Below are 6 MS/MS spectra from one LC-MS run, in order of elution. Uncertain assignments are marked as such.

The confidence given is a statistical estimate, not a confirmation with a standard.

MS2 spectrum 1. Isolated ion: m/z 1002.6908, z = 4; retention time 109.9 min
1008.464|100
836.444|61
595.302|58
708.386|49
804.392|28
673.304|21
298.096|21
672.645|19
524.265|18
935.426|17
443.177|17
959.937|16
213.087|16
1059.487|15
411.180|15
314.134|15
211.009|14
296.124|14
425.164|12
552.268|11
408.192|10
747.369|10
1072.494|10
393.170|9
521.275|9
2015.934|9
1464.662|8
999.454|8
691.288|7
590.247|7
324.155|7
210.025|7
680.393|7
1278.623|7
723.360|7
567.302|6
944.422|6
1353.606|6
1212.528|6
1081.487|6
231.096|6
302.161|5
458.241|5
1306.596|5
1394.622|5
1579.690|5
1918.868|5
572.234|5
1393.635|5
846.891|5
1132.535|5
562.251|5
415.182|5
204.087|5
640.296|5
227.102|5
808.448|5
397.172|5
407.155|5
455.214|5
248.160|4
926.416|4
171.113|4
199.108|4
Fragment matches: 314.134: y4^2+ | 572.234: y8^2+ | 1394.622: b13
Best match: AC(+57.02)ESVADALYNTVWTLGC(+57.02)RSFMNSQREAC(+57.02)YC(+57.02)ER at M+3, 25% / YIEQATVHSSMNEMLEEGHEYAVMLYTWRSC(+57.02)SR, 5%
The evidence is split between these peptides.
Measured neutral mass: 4006.734 Da (M+3 peak)

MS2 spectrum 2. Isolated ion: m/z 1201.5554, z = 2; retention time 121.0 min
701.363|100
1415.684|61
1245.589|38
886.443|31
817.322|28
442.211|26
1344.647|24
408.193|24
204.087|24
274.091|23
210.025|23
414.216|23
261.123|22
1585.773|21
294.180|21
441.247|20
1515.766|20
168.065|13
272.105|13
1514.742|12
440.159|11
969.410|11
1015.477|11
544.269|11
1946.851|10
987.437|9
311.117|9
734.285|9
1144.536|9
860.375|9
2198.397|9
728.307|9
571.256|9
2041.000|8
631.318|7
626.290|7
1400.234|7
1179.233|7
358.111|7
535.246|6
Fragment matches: 294.180: y2 | 441.247: y3 | 701.363: y5 | 886.443: y7 | 1015.477: y8 | 1144.536: y9 | 1245.589: y10 | 1344.647: y11 | 1415.684: y12 | 1514.742: y13 | 1585.773: y14 | 272.105: b2 | 442.211: b4 | 571.256: b5 | 817.322: b7 | 987.437: b9 | 311.117: b3-H2O | 969.410: b9-H2O | 414.216: a4 | 261.123: int(PY) | 408.193: int(PYF)
Best match: C(+39.99)KGLEMDAVAVTEEGQPYFFK, 75%
Measured neutral mass: 2401.096 Da

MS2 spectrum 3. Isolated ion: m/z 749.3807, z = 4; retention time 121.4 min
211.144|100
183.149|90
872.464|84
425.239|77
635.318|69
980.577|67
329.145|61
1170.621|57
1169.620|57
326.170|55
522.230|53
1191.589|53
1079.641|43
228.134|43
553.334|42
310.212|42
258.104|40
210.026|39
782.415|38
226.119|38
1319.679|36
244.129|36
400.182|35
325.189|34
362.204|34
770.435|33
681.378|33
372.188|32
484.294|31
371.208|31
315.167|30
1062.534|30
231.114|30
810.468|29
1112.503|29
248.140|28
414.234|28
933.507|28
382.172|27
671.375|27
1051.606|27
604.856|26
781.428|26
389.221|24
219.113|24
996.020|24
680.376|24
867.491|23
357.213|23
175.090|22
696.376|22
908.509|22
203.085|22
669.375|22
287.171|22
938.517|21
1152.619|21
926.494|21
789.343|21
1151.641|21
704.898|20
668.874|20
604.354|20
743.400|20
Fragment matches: 362.204: y4 | 522.230: y5 | 635.318: y6 | 1112.503: y10 | 996.020: y18^2+ | 203.085: b2 | 789.343: b8 | 244.129: y3-NH3 | 175.090: a2
Best match: MAATEVEGITPLNLKDVVTDNFLC(+57.02)TGGK at M+1, 90%
Mods: carbamidomethylation on C24 | Molecular formula: C129H213N33O44S2 | Calculated mass: 2992.4886 Da | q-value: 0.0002 | From protein: C3/C5 convertase (LOC106563698, A0A1S3L2E5) | Measured neutral mass: 2993.494 Da (M+1 peak)

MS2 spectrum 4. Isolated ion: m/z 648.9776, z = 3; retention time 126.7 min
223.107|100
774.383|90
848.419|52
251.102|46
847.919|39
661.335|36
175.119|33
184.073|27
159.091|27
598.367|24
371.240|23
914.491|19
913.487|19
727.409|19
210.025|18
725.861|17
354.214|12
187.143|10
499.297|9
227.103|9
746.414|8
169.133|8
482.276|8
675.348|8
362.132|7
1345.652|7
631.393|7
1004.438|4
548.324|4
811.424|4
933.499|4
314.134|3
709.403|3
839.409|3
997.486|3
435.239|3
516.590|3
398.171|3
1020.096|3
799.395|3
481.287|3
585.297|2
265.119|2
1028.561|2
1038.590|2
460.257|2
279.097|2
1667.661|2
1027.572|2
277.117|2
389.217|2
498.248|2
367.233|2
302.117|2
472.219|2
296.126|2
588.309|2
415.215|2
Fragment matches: 175.119: y1 | 371.240: y3 | 499.297: y4 | 598.367: y5 | 727.409: y6 | 913.487: y7 | 725.861: y11^2+ | 774.383: y12^2+ | 516.590: y12^3+ | 847.919: y13^2+ | 251.102: b2 | 398.171: b3 | 354.214: y3-NH3 | 481.287: y4-H2O | 482.276: y4-NH3 | 709.403: y6-H2O | 839.409: y13-NH3^2+ | 223.107: a2 | 159.091: imm W | 848.419: y13^2+ isotope | 914.491: y7 isotope
Best match: SYFPESWLWEVQPVR with a sodium ion in place of a proton (+21.982 Da) (unlocalised), 90%
From protein: Complement C5 isoform X1 (c5, A0A1S3PRG9) | Measured neutral mass: 1943.911 Da

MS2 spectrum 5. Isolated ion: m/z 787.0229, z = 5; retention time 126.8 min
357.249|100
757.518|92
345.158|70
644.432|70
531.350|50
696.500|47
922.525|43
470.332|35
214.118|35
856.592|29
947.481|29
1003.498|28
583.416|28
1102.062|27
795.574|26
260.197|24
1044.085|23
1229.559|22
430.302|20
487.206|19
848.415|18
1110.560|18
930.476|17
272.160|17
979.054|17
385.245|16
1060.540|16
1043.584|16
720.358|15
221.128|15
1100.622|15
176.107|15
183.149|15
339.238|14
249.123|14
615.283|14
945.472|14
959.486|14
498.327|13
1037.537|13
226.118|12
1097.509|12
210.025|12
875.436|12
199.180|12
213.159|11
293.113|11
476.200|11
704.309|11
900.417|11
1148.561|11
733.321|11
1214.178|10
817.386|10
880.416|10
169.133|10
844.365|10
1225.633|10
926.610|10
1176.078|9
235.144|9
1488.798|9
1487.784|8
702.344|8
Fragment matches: 260.197: y2 | 430.302: y4 | 531.350: y5 | 644.432: y6 | 757.518: y7 | 856.592: y8 | 487.206: b3 | 844.365: b6 | 1229.559: b10 | 615.283: b10^2+ | 720.358: b12^2+ | 1097.509: b9-H2O | 945.472: b16-H2O^2+ | 272.160: int(ASL) | 339.238: int(PLK) | 385.245: int(LLTG)
Best match: YWHEIDASLNPLKPDKVSAQTVETTSYVLLTGLIK at M+1, 85%
Mods: none | Molecular formula: C180H285N43O55 | Calculated mass: 3929.0826 Da | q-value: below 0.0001 | From protein: Complement C5 isoform X1 (c5, A0A1S3PRG9) | Measured neutral mass: 3930.078 Da (M+1 peak)

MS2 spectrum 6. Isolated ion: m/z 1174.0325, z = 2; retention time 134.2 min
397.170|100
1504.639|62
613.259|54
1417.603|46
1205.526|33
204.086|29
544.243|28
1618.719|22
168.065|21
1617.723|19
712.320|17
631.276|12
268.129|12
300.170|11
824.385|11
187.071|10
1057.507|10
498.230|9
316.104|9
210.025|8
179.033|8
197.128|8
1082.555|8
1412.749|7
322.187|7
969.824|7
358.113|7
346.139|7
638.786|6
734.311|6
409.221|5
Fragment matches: 322.187: y2 | 824.385: y7 | 1205.526: y10 | 1417.603: y12 | 1504.639: y13 | 1617.723: y14 | 268.129: b3 | 397.170: b4 | 544.243: b5 | 631.276: b6 | 613.259: b6-H2O | 187.071: int(GE) | 1618.719: y14 isotope
Best match: LN(-17.03)GEFSVISPDYSMSTNAEFR, 70%
Measured neutral mass: 2346.050 Da

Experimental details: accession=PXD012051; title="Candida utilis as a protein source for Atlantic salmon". This sample is of Salmo salar origin. Sample conditions: material: blood plasma. Proteins were subjected to digestion with trypsin. These spectra were measured on Q Exactive.